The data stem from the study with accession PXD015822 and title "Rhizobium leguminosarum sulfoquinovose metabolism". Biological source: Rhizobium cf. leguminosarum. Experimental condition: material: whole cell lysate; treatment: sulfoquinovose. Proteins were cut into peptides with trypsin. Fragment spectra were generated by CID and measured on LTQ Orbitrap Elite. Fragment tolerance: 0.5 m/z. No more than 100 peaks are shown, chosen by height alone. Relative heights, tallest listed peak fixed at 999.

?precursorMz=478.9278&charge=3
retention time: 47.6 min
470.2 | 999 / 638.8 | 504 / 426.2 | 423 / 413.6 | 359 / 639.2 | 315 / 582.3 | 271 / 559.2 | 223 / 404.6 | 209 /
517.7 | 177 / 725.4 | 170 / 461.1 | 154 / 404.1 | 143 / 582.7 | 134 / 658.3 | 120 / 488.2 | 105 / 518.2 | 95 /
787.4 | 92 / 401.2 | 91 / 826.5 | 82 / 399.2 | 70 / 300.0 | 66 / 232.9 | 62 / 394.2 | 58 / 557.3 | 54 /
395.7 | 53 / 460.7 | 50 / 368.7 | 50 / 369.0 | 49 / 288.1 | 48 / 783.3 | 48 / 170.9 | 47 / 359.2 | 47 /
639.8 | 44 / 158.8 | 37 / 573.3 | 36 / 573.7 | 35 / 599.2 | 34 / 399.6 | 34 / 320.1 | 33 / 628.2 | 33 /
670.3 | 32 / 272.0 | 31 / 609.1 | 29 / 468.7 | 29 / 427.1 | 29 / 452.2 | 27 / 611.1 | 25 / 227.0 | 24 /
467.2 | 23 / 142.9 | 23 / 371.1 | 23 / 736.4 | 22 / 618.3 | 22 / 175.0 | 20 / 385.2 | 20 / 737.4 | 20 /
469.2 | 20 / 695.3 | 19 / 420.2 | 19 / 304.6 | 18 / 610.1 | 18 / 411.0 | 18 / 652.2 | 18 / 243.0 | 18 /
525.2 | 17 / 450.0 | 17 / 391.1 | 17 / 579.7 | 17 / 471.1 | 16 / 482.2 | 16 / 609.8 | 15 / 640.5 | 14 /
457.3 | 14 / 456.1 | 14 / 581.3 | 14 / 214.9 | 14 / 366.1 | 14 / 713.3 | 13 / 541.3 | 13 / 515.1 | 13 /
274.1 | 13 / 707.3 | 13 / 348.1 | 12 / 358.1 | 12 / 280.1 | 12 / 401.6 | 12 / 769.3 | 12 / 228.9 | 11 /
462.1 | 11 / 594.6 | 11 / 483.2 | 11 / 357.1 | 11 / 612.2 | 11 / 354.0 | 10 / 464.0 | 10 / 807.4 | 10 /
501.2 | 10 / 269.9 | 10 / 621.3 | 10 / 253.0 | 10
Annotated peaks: 401.2 is b4, 404.6 is y7^2, 426.2 is y11^3, 461.1 is y8^2, 517.7 is y9^2, 582.3 is y10^2, 628.2 is b6, 638.8 is y11^2, 736.4 is y6
Sequences that fit:
1. SALENIAPHVEVR (99%)
PTMs: none
Theoretical neutral mass: 1433.7627 Da
Backbone bonds with an ion: 6 of 12
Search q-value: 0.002
Measured neutral mass: 1433.762 Da
Specificity: one end was not made by the enzyme
Stretches of unproven order: S1-A2, P8-R13